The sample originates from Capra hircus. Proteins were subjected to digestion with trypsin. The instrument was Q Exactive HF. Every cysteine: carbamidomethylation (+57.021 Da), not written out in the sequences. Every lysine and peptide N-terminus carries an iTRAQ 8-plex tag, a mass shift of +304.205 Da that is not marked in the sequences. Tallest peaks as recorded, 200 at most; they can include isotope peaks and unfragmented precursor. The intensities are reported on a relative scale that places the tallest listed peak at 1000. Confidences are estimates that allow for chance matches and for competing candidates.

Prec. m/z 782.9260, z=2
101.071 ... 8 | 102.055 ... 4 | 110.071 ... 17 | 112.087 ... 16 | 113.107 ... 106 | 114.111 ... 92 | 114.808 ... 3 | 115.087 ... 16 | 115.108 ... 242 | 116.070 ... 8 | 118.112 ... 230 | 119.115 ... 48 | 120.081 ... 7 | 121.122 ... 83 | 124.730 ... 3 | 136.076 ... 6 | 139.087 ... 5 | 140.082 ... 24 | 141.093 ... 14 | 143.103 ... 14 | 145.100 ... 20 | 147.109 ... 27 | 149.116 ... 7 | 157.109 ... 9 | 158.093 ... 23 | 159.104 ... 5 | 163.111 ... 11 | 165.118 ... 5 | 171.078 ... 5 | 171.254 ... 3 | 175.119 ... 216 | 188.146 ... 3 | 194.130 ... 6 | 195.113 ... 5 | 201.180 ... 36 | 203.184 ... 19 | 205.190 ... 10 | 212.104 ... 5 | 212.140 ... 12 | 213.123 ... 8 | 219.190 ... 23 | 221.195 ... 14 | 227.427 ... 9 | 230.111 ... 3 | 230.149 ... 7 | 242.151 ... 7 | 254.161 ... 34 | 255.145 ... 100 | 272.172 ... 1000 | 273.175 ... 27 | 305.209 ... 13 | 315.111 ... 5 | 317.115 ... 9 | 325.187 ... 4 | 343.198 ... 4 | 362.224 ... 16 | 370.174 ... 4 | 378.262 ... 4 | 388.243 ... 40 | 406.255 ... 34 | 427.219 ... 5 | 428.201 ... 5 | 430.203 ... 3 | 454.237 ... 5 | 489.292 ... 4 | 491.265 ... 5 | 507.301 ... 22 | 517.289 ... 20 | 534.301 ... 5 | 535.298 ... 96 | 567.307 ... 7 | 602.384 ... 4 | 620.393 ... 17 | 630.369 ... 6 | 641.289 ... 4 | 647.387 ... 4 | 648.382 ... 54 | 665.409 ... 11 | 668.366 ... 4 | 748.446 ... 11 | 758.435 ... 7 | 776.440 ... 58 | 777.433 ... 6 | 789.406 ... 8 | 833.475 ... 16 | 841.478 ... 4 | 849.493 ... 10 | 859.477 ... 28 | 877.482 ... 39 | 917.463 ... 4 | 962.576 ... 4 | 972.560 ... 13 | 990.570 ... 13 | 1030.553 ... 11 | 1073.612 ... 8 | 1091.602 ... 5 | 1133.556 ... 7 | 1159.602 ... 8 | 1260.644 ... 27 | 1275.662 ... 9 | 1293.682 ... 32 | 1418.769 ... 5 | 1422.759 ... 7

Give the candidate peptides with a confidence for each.
TELQTITSDPR (very high, 99%)

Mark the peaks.
101.07 -> imm(Q), 102.06 -> imm(E), 112.09 -> imm(R-NH3), 113.11 -> reporter ion, 114.11 -> reporter ion, 115.11 -> reporter ion, 118.11 -> reporter ion, 119.12 -> reporter ion, 121.12 -> reporter ion, 157.11 -> y1-H2O, 158.09 -> y1-NH3, 175.12 -> y1, 230.11 -> QT internal, 254.16 -> y2-H2O, 255.15 -> y2-NH3, 272.17 -> y2, 273.18 -> y2 isotope, 305.21 -> whole tag, 325.19 -> LQT-H2O internal, 343.20 -> LQT internal, 370.17 -> y3-NH3, 378.26 -> a1, 406.26 -> b1, 507.30 -> a2, 517.29 -> b2-H2O, 535.30 -> b2, 620.39 -> a3, 630.37 -> b3-H2O, 648.38 -> b3, 748.45 -> a4, 758.44 -> b4-H2O, 776.44 -> b4, 789.41 -> y7, 849.49 -> a5, 859.48 -> b5-H2O, 877.48 -> b5, 917.46 -> y8, 962.58 -> a6, 972.56 -> b6-H2O, 990.57 -> b6, 1030.55 -> y9, 1073.61 -> b7-H2O, 1091.60 -> b7, 1159.60 -> y10, 1275.66 -> b9-H2O, 1293.68 -> b9

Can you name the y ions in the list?
y1, y2, y7, y8, y9 and y10.